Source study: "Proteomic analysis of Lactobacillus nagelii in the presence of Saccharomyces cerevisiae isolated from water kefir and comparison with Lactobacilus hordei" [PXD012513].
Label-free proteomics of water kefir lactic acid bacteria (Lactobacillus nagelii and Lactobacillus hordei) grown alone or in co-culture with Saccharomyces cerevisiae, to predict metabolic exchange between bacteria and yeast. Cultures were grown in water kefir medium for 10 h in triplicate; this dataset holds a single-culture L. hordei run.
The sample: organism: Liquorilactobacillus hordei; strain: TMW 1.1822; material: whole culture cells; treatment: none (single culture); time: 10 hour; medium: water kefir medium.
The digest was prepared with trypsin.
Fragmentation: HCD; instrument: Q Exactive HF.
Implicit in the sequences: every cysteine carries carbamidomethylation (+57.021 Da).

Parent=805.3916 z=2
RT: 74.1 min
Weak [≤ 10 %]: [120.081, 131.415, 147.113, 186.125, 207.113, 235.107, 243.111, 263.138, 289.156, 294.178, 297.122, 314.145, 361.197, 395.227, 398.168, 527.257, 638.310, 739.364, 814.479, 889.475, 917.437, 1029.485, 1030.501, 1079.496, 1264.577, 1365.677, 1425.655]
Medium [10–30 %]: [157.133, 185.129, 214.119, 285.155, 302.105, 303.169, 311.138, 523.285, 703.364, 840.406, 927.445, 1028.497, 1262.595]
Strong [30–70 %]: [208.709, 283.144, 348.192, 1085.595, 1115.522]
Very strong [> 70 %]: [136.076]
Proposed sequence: LAYFSTSTTDQTFK
Reliability: 0.99
Close rivals: none
Modified residues: none
Formula: C73H108N16O25
Calculated mass: 1608.7672 Da
Error: +0.9 ppm
Share of listed intensity explained: 65%
Bonds covered: 12 of 13
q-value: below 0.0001
Species: Liquorilactobacillus hordei
Neutral mass: 1608.769 Da
Ions assigned: 147.113: y1, 294.178: y2, 395.227: y3, 523.285: y4, 638.310: y5, 739.364: y6, 840.406: y7, 927.445: y8, 1028.497: y9, 1115.522: y10, 1262.595: y11, 1425.655: y12, 185.129: b2, 348.192: b3, 157.133: a2, 207.113: internal AY-CO, 235.107: internal AY, 283.144: internal YF-CO, 311.138: internal YF, 120.081: F immonium, 136.076: Y immonium